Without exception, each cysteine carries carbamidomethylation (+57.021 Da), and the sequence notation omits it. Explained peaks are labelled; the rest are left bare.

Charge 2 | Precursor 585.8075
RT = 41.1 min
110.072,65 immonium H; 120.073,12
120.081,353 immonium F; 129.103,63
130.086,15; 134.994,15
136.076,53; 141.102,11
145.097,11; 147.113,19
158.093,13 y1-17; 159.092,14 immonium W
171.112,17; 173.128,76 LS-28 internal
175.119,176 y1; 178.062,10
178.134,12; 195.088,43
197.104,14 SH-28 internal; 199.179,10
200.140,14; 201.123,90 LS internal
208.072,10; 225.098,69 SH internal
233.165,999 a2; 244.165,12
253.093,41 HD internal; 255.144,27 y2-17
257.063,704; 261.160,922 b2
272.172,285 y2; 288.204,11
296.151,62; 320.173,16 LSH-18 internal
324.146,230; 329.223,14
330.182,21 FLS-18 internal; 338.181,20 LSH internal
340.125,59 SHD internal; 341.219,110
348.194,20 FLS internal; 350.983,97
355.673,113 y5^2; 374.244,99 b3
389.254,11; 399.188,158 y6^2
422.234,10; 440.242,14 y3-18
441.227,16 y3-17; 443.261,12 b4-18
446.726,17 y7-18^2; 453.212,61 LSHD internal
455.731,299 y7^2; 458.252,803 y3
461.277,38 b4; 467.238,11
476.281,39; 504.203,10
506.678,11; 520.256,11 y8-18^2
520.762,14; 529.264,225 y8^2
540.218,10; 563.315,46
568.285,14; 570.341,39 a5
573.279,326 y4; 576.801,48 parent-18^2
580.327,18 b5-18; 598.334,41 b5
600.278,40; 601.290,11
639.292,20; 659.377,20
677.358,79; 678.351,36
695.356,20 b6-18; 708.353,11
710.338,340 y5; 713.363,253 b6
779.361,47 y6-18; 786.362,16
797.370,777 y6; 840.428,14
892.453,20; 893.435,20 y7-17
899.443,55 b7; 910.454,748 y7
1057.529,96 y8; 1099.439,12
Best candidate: IFLSHDWPR, probability 0.99
Modified residues: none
Precursor error: +1.9 ppm
Explained intensity: 80%
Protein match: Lariat debranching enzyme (DBR1, Q9UK59)
Location: 170-178
Organism: Homo sapiens
Observed mass: 1169.600 Da

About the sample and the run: The sample was obtained from Homo sapiens. The experiment used HCD for fragmentation.